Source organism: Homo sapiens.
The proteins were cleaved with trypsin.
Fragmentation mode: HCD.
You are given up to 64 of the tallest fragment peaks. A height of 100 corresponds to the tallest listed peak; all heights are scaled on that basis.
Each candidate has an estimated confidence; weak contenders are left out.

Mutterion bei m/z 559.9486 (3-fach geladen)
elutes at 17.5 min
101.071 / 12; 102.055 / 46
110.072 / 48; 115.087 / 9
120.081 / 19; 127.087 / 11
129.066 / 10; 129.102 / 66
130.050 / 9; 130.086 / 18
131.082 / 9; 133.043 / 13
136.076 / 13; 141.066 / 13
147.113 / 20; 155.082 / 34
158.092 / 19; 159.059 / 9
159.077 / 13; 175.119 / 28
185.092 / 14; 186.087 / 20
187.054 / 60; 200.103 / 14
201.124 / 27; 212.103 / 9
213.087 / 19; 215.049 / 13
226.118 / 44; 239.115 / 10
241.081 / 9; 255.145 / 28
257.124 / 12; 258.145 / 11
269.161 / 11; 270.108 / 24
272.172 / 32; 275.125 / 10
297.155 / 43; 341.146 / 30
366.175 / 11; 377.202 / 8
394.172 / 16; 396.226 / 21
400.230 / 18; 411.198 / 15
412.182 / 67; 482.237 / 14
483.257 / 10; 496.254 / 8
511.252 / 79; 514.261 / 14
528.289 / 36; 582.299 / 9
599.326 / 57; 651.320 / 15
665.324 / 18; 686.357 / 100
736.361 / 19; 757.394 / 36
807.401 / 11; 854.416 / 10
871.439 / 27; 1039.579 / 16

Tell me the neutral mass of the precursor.
Multiplying (m/z − 1.00728) by 3 gives a neutral mass of 1676.824 Da.

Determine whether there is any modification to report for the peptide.
None.

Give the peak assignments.
175.119: y1 +R | 272.172: y2 +P | 400.230: y3 +Q | 528.289: y4 +Q | 599.326: y5 +A | 686.357: y6 +S | 757.394: y7 +A | 871.439: y8 +N | 213.087: b2 +DP | 270.108: b3 +G | 341.146: b4 +A | 412.182: b5 +A | 511.252: b6 +V | 665.324: b8 +PG | 736.361: b9 +A | 807.401: b10 +A | 158.092: y1-NH3 | 255.145: y2-NH3 | 582.299: y5-NH3 | 854.416: y8-NH3 | 394.172: b5-H2O | 185.092: a2 | 483.257: a6 | 127.087: int PG-CO | 129.066: int GA | 131.082: int AS-CO | 141.066: int AS-H2O | 155.082: int PG | 159.077: int AS | 186.087: int AN | 200.103: int AQ | 226.118: int QP | 257.124: int QQ | 297.155: int PGAA | 396.226: int PGAAV | 411.198: int PGAAN | 482.237: int PGAANA | 101.071: immonium Q

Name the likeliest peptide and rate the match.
{"DPGAAVPGAANASAQQPR": 0.99}